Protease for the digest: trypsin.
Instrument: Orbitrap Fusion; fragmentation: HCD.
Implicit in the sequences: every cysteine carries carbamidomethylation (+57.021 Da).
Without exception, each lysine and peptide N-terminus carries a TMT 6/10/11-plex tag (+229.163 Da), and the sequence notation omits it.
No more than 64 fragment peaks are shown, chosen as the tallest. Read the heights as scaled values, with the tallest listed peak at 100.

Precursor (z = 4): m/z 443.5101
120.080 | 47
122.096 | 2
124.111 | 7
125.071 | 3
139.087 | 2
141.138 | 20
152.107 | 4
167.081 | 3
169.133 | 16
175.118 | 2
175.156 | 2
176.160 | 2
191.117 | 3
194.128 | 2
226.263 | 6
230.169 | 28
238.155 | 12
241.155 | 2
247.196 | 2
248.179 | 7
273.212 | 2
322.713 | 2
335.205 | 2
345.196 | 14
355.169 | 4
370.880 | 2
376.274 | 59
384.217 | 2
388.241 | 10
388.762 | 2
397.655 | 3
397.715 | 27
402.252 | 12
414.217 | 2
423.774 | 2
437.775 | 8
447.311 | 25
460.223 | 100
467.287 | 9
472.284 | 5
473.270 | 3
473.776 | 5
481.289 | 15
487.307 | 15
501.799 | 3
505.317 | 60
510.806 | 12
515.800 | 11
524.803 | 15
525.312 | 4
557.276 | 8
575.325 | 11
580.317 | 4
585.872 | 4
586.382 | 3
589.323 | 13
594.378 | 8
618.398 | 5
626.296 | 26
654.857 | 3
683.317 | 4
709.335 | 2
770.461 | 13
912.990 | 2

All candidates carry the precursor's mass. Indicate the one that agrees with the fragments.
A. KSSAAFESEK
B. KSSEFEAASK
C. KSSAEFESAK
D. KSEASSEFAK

D

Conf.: confident
Labelled peaks: imm F 120.080; tag ion 230.169; y1 376.274; b3^2+ 402.252; b4^2+ 437.775; y2 447.311; b5-H2O^2+ 472.284; b5^2+ 481.289; b6-H2O^2+ 515.800; b6^2+ 524.803; b7-H2O^2+ 580.317; b7^2+ 589.323; y3 594.378